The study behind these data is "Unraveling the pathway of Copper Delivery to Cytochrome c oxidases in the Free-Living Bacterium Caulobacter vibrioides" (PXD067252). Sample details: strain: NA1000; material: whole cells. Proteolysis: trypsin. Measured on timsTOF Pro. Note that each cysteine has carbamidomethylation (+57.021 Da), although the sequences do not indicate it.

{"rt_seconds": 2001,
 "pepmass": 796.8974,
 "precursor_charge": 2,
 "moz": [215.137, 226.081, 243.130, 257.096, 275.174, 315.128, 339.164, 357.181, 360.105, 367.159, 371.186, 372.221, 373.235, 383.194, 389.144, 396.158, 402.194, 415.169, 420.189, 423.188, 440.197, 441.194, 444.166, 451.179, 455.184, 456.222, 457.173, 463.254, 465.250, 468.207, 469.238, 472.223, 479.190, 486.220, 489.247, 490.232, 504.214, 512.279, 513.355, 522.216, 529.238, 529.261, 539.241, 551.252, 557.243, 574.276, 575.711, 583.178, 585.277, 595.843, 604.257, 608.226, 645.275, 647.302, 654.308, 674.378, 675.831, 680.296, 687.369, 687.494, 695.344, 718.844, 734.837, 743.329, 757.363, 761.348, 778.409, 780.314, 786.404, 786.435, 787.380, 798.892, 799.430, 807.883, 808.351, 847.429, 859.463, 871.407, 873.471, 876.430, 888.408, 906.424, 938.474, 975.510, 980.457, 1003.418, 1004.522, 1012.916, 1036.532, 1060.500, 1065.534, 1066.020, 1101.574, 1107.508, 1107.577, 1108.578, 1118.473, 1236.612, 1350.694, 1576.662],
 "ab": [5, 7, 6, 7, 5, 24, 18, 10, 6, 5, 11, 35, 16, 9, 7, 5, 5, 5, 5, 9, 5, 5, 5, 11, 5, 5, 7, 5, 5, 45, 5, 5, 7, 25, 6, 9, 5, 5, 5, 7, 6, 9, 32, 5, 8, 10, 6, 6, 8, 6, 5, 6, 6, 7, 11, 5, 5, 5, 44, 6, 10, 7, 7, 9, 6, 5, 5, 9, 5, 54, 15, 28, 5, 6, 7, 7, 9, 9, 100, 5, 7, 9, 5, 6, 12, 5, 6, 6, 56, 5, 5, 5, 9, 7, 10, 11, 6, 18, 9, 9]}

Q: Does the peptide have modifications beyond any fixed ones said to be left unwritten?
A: Nope.

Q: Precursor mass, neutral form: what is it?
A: 1591.780 Da. Working: subtract the proton mass 1.00728 from the m/z, then multiply by 2.

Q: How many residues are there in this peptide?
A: 14 amino acid residues.

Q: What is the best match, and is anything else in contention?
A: EINEAYSVLSDPQK
Conf.: confident, 99%

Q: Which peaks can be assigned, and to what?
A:
a2 215.14
b2 243.13
y2 275.17
internal-NEA 315.13
b3-H2O 339.16
b3 357.18
y3 372.22
internal-YSVL 463.25
b4-H2O 468.21
y4-H2O 469.24
b4 486.22
b5-H2O 539.24
y5 574.28
y12^2 675.83
y6 687.37
y7 786.44
y8 873.47
b8-H2O 888.41
b8 906.42
y9 1036.53
y10 1107.58
y10+i 1108.58
y11 1236.61

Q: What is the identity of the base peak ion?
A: What appears at m/z 873.471 is y8, namely the last 8 residues (SVLSDPQK), charge 1+.

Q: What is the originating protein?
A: Chaperone protein DnaJ (dnaJ, P22305), residues 47 to 60.